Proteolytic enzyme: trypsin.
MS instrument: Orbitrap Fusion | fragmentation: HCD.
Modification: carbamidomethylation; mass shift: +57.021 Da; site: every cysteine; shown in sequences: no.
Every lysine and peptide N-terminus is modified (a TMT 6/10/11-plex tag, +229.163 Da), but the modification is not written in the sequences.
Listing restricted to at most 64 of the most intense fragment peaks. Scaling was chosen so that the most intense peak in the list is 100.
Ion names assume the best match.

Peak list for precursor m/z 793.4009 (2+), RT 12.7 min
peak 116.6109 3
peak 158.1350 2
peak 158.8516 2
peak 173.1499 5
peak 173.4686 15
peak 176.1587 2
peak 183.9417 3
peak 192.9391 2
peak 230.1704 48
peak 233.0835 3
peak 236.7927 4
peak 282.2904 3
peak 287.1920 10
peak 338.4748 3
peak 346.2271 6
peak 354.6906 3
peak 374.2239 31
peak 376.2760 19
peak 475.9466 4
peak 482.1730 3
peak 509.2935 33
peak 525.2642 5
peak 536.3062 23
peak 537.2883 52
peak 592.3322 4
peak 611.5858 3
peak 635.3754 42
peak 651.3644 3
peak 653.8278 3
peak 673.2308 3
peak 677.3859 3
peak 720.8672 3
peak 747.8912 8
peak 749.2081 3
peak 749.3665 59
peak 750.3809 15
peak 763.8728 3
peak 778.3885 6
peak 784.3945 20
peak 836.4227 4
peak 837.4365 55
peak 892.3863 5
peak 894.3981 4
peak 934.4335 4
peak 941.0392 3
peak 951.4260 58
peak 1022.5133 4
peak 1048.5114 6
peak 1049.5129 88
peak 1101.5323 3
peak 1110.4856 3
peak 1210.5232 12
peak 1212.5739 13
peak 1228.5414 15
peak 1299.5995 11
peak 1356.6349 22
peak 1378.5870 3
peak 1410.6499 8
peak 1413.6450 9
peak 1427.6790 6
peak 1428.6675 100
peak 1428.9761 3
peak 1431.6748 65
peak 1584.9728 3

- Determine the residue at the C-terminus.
  Lysine, i.e. K.

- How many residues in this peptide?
  The peptide is 10 residues long.

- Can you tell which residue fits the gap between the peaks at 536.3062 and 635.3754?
  The spacing comes out at 99.0692. That corresponds to valine (V), residue mass 99.0684.

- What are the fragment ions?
  376.2760 = y1 +K; 536.3062 = y2 +C; 635.3754 = y3 +V; 837.4365 = y5 +SD; 1049.5129 = y7 +PD; 525.2642 = y7 2+; 1212.5739 = y8 +Y; 1299.5995 = y9 +S; 287.1920 = b1 +G; 374.2239 = b2 +S; 537.2883 = b3 +Y; 749.3665 = b5 +PD; 951.4260 = b7 +SD; 1210.5232 = b9 +VC; 346.2271 = a2; 509.2935 = a3; 784.3945 = precursor-H2O 2+; 230.1704 = whole tag

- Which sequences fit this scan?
  GSYPDSDVCK
Confidence: near certain

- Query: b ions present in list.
  b1, b2, b3, b5, b7 and b9.

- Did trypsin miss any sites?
  Missed sites: 0.